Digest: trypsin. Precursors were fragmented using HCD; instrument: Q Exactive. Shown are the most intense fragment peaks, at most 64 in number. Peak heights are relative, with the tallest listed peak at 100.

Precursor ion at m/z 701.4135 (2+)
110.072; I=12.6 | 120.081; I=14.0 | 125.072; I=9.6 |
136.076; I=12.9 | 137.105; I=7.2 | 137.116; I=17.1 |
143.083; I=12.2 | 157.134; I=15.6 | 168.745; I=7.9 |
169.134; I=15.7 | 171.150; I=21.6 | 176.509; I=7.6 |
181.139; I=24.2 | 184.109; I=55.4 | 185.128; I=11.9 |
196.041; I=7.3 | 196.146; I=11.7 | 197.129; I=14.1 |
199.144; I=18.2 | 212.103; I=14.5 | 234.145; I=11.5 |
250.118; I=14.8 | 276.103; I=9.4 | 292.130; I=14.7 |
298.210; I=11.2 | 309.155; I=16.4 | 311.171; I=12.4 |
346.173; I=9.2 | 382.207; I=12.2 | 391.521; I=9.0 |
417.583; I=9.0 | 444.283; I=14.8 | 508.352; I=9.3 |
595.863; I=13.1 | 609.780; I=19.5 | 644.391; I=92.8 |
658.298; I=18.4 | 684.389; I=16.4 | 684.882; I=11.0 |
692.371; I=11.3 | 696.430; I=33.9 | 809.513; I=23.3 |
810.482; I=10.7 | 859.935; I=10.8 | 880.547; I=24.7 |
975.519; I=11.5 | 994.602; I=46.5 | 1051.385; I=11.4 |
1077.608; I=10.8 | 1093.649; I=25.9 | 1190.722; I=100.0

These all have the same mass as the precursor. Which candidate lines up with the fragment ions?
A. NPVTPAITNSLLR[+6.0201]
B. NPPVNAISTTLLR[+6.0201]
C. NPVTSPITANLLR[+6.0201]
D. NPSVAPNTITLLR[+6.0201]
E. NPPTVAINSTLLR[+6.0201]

B, which is NPPVNAISTTLLR[+6.0201]. The counts of b and y ions that match are 6 for A, 12 for B, 6 for C, 6 for D and 8 for E.

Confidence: firm, 99%
Marked peaks:
1190.722 → y11+
644.391 → y12++
184.109 → a2+
994.602 → y9+
696.430 → y6+
1093.649 → y10+
880.547 → y8+
181.139 → y1+
809.513 → y7+
309.155 → b3+
169.134 → internal-PV-CO
157.134 → internal-AI-CO
292.130 → b3-NH3+
212.103 → b2+
197.129 → internal-PV
595.863 → y11++
311.171 → internal-PVN
382.207 → internal-PVNA
185.128 → internal-AI
508.352 → y4+